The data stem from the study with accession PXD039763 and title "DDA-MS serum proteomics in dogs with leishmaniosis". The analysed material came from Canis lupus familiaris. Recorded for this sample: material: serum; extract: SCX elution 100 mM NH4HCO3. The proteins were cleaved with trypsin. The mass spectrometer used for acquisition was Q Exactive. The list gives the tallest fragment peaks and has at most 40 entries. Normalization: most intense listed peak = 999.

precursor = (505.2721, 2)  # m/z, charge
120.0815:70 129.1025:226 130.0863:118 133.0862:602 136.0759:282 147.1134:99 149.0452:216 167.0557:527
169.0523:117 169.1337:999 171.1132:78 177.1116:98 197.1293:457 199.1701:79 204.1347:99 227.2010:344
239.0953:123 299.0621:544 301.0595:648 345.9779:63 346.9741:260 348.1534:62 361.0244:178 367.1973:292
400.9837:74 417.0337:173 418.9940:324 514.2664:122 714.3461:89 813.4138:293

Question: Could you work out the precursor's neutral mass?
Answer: The expression (m/z − 1.00728) × 2 evaluates to 1008.530 Da.

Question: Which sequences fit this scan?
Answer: PVVAEFYGK (prob. 0.99)

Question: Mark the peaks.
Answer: y1 +K 147.1134; y2 +G 204.1347; y3 +Y 367.1973; y4 +F 514.2664; y6 +AE 714.3461; y7 +V 813.4138; b2 +PV 197.1293; y1-18 129.1025; y1-17 130.0863; a2 169.1337; int. AEF 348.1534; immonium F 120.0815; immonium Y 136.0759

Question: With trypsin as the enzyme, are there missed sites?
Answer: The peptide contains none.